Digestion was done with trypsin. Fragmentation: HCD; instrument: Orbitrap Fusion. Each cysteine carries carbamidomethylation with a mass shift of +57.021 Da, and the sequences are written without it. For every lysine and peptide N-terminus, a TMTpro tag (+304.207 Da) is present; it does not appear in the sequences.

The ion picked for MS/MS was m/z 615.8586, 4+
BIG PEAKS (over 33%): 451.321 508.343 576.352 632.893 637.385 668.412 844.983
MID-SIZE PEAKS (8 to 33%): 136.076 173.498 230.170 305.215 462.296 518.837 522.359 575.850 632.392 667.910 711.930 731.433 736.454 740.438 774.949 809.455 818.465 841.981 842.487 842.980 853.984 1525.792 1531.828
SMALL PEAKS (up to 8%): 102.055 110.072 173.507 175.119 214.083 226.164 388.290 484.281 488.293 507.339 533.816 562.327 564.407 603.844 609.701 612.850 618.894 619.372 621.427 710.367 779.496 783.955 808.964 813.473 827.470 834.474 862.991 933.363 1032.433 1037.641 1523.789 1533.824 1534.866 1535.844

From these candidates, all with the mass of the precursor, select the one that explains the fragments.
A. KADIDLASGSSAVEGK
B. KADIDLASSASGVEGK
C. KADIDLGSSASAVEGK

Candidate A: KADIDLASGSSAVEGK. Totals of matched b and y ions: 15 for A, 13 for B and 12 for C.

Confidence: 0.99
Labelled peaks: 451.321 -> y1 | 226.164 -> y1 2+ | 508.343 -> y2 | 637.385 -> y3 | 736.454 -> y4 | 462.296 -> b3 2+ | 518.837 -> b4 2+ | 576.352 -> b5 2+ | 632.893 -> b6 2+ | 668.412 -> b7 2+ | 711.930 -> b8 2+ | 740.438 -> b9 2+ | 783.955 -> b10 2+ | 827.470 -> b11 2+ | 862.991 -> b12 2+ | 619.372 -> y3-H2O | 731.433 -> b9-H2O 2+ | 774.949 -> b10-H2O 2+ | 818.465 -> b11-H2O 2+ | 853.984 -> b12-H2O 2+ | 102.055 -> Imm-E | 305.215 -> cleaved tag